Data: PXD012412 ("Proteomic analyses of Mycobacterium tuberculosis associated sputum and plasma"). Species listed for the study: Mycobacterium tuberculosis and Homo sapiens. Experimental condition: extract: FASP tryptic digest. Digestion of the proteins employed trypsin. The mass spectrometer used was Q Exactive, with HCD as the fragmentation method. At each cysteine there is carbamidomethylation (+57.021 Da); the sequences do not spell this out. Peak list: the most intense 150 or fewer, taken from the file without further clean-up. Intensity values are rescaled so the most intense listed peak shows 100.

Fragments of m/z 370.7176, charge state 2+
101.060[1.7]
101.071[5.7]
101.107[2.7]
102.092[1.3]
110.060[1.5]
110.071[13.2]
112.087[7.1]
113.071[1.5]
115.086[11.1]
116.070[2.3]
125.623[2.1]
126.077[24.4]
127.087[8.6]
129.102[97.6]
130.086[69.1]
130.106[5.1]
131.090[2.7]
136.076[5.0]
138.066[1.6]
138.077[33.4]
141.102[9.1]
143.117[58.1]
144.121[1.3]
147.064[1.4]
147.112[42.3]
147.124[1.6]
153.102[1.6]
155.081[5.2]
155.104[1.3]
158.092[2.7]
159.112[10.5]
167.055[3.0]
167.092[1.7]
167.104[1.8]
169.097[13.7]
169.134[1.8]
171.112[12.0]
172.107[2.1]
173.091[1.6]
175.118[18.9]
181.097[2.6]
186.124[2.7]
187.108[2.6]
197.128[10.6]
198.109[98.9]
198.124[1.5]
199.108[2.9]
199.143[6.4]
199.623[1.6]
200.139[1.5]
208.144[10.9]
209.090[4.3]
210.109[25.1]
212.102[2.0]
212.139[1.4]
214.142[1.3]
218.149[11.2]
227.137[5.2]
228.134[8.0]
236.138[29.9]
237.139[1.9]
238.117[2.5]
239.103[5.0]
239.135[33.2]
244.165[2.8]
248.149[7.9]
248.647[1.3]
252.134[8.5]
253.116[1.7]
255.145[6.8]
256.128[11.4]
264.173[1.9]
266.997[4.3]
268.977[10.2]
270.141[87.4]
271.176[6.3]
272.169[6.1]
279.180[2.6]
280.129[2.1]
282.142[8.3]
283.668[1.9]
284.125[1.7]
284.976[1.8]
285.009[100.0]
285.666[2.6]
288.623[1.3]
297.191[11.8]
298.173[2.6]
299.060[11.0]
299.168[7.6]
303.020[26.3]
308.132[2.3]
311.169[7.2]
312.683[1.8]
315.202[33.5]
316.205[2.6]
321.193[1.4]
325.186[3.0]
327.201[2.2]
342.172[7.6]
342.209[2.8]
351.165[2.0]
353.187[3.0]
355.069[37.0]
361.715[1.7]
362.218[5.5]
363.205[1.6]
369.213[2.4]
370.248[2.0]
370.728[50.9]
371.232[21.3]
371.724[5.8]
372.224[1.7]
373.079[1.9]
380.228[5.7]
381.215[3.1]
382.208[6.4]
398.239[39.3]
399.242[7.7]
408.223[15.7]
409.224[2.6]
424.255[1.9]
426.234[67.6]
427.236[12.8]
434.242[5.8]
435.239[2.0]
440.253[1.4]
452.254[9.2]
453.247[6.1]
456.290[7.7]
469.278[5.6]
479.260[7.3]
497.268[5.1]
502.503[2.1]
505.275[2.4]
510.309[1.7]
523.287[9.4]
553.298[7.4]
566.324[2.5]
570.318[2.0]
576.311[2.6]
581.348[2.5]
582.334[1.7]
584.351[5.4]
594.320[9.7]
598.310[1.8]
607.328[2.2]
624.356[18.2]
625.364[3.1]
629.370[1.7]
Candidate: TPLNPAK
Assignment confidence: speculative
Competing matches: nothing close
Peak assignments: imm K = 101.107, y1-H2O = 129.102, y1-NH3 = 130.086, y1-H2O isotope = 130.106, y1-NH3 isotope = 131.090, y1 = 147.112, a2 = 171.112, b2-H2O = 181.097, b2 = 199.108, y2-H2O = 200.139, y2 = 218.149, y3-H2O = 297.191, y3-NH3 = 298.173, y3 = 315.202, y3 isotope = 316.205, PLN internal = 325.186, p-H2O++ = 361.715, a4 = 398.239, a4 isotope = 399.242, b4-H2O = 408.223, b4-H2O isotope = 409.224, b4 = 426.234, b4 isotope = 427.236, b5-H2O = 505.275, b5 = 523.287, b6-H2O = 576.311, b6 = 594.320